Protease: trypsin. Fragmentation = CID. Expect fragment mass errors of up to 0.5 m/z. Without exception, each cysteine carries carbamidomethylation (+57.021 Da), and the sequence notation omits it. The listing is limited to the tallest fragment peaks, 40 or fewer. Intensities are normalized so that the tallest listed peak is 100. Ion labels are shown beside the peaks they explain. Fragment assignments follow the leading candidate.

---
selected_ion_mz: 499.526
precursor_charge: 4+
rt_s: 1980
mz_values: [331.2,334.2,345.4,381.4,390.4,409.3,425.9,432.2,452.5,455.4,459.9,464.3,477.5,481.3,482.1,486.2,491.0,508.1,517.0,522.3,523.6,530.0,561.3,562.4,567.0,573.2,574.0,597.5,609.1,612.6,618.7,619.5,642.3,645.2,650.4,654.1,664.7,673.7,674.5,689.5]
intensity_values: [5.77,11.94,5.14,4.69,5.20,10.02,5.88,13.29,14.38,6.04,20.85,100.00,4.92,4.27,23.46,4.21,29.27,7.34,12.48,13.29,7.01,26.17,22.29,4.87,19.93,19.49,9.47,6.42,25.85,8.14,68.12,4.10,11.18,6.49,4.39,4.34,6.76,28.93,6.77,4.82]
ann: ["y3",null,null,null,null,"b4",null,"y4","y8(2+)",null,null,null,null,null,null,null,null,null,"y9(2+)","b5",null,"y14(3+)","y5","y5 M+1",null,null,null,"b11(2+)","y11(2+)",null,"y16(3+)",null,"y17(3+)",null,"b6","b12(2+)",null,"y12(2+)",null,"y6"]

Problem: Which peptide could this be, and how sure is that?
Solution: {"AAHELKEALETLKETGVR": 0.99}

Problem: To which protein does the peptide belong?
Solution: Peroxide operon regulator (perR, P71086), residues 2 to 19.

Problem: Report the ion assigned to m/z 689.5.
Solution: You are looking at y6 at m/z 689.5, which corresponds to the last 6 residues (KETGVR), charge 1+.

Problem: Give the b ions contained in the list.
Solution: b4, b5, b6, b11 and b12.